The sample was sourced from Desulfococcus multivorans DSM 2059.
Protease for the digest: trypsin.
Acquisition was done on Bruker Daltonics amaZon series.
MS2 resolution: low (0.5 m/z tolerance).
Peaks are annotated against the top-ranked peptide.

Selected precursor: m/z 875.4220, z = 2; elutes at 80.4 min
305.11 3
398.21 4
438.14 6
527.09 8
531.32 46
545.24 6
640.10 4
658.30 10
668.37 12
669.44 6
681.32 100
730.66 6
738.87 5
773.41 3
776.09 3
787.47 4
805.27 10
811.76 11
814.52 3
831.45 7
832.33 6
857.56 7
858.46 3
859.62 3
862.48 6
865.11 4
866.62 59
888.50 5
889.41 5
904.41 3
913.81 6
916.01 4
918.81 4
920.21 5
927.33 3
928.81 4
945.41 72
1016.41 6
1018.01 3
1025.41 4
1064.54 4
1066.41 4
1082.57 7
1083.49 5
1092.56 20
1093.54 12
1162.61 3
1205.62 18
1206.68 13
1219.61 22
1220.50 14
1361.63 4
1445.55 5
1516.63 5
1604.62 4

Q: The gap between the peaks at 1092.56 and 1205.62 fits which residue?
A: Difference 113.06, in line with leucine or isoleucine (L/I) (residue mass 113.08).

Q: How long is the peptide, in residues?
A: 17 residues long.

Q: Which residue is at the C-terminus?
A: Lysine, i.e. K.

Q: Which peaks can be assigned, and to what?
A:
| m/z | ion |
|---|---|
| 305.11 | y3 +ASK |
| 531.32 | y5 +PE |
| 668.37 | y6 +H |
| 831.45 | y7 +Y |
| 888.50 | y8 +G |
| 945.41 | y9 +G |
| 1092.56 | y10 +F |
| 1205.62 | y11 +I |
| 1361.63 | y13 +GV |
| 681.32 | y13²⁺ |
| 738.87 | y14²⁺ +D |
| 545.24 | b6 |
| 658.30 | b7 +I |
| 805.27 | b8 +F |
| 862.48 | b9 +G |
| 1082.57 | b11 +GY |
| 1219.61 | b12 +H |
| 1445.55 | b14 +PE |
| 1516.63 | b15 +A |
| 787.47 | b8-H2O |
| 1064.54 | b11-H2O |
| 866.62 | parent-H2O²⁺ |
| 669.44 | y6 isotope |
| 1083.49 | b11 isotope |
| 1093.54 | y10 isotope |
| 1206.68 | y11 isotope |
| 1220.50 | b12 isotope |

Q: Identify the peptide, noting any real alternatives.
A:
- SDADGVIFGGYHPEASK (99%)